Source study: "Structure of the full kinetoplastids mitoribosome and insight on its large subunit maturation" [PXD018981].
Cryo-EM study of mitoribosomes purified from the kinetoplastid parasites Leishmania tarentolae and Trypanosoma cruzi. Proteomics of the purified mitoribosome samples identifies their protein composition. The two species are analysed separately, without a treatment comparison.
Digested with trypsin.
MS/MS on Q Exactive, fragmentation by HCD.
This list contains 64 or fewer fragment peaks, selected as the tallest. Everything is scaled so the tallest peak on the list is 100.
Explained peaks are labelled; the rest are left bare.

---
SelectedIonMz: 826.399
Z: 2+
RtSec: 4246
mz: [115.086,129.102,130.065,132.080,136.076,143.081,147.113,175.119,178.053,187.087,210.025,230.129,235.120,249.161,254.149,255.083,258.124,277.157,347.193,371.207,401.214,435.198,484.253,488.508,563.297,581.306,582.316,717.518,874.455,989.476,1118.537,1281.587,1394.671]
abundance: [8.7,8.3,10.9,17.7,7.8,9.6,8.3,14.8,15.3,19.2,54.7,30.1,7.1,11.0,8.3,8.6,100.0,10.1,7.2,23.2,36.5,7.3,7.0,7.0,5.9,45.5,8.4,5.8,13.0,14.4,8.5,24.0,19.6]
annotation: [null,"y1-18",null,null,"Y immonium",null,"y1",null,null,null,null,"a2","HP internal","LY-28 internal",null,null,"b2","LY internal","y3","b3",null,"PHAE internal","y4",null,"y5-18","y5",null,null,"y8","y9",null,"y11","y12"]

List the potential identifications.
1. AWLYEDGVHPHAEK	high

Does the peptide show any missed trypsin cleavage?
Missed cleavages: none.

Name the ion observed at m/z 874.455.
The peak at m/z 874.455 comes from y8, that is, the last 8 residues (GVHPHAEK), charge 1+.

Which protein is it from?
50s ribosomal protein L13-like protein (LtaPh_3436000, A0A640KTI1, Leishmania tarentolae), residues 156 to 169.